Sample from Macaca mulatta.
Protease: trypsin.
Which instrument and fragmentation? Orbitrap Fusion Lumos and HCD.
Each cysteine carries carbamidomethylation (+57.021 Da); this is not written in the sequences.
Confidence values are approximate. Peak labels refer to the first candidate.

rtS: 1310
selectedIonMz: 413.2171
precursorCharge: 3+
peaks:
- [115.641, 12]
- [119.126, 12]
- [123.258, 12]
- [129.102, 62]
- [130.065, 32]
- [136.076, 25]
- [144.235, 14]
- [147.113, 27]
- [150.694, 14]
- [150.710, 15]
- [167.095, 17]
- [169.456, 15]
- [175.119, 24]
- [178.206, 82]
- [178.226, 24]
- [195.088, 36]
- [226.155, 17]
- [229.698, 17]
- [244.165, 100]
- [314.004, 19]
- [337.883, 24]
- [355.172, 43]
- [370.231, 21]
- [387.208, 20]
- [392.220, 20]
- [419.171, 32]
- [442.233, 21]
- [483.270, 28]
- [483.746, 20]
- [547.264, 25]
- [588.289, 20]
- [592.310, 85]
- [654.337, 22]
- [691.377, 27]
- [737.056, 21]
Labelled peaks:
mz,ion
147.113,y1 +K
244.165,y2 +P
592.310,y5 +GQY
691.377,y6 +V
419.171,b3 +RM(+15.99)D
547.264,b4 +K
129.102,y1-H2O
226.155,y2-H2O
355.172,b3-CH4SO
483.270,b4-CH4SO
136.076,imm. Y
Possible identities:
* RM(+15.99)DKVGQYPK (prob. 99%)
Modified residues: oxidation on M2 | Formula: C53H88N16O16S | Mass error: +0.8 ppm | Explained intensity: 47% | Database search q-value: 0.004 | Neutral mass: 1236.629 Da | Residues whose order the peaks leave open: R1-D3, G6-Y8